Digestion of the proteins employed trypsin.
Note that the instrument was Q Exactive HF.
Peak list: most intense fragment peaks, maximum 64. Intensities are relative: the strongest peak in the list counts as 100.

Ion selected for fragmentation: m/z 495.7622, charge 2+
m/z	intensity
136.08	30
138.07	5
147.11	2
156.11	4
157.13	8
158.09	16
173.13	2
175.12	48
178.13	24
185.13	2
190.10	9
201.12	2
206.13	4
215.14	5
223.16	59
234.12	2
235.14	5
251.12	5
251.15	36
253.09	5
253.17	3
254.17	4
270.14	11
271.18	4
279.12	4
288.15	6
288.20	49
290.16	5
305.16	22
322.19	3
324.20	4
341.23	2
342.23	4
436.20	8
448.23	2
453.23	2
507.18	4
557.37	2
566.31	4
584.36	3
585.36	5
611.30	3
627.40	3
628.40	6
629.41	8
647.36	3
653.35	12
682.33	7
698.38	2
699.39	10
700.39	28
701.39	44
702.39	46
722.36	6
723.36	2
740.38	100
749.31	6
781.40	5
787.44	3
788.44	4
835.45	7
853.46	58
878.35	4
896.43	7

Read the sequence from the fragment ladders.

Neutral mass 989.510 Da (precursor m/z 495.7622, 2+).

The y series is read from the C-terminus and starts from water plus a proton (19.018):
y1 175.12: +156.10 = R
y2 322.19: +147.07 = F
y3 453.23: +131.04 = M
y4 566.31: +113.08 = L/I
y5 653.35: +87.04 = S
y6 740.38: +87.03 = S
y7 853.46: +113.08 = L/I
Remaining mass between the last y ion and MH+: 137.06 = H

Answer: the peptide is HLSSIMFR, with calculated mass 989.512 Da. The ladders do not distinguish L from I.

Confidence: high, 99%
Annotation:
175.12	y1 +R
322.19	y2 +F
453.23	y3 +M
566.31	y4 +I
653.35	y5 +S
740.38	y6 +S
853.46	y7 +L
251.15	b2 +HL
158.09	y1-NH3
305.16	y2-NH3
436.20	y3-NH3
722.36	y6-H2O
723.36	y6-NH3
835.45	y7-H2O
223.16	a2
173.13	internal LS-CO
201.12	internal LS
251.12	internal MF-CO
270.14	internal LSS-H2O
279.12	internal MF
288.15	internal LSS